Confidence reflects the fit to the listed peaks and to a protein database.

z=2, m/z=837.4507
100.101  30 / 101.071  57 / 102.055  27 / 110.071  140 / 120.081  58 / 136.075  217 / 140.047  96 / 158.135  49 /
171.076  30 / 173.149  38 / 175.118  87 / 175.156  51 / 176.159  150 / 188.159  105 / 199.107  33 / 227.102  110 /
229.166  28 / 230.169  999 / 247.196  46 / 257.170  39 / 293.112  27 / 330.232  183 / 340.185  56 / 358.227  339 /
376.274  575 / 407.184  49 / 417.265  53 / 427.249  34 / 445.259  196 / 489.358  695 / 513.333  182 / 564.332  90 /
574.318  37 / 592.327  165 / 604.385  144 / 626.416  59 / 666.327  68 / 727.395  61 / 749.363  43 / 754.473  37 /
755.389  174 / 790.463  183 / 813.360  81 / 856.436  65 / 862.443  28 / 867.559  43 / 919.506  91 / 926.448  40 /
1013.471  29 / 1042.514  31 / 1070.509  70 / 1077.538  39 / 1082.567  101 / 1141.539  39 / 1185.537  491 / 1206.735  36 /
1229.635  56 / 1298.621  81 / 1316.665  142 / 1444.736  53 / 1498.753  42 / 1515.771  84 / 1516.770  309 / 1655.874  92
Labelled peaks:
y1 376.274
y2 489.358
y3 604.385
y4 790.463
y5 919.506
y6 1082.567
y7 1229.635
y8 1316.665
b1 358.227
b2 445.259
b3 592.327
b4 755.389
b6 1070.509
b7 1185.537
b8 1298.621
b2-H2O 427.249
b3-H2O 574.318
a1 330.232
a2 417.265
a3 564.332
a4 727.395
a6 1042.514
YE internal 293.112
immonium Q 101.071
immonium E 102.055
immonium F 120.081
immonium Y 136.075
intact tag 230.169
Putative IDs: {"(+229.16)-QSFYEWDIK(+229.16)": "99%"}
Calculated monoisotopic mass: 1672.8867 Da
Mass error: +0.1 ppm
Intensity explained: 68%
Neutral mass: 1672.887 Da
Order taken from the database: none

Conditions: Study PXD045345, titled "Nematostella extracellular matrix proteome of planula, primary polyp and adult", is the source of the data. Derived from Nematostella vectensis. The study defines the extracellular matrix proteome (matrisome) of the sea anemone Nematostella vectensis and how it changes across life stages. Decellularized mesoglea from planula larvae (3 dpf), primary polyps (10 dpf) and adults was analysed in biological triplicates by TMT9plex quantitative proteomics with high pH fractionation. Sample conditions: material: decellularized mesoglea (extracellular matrix). Cleavage enzyme: trypsin. The measurements were made on Q Exactive.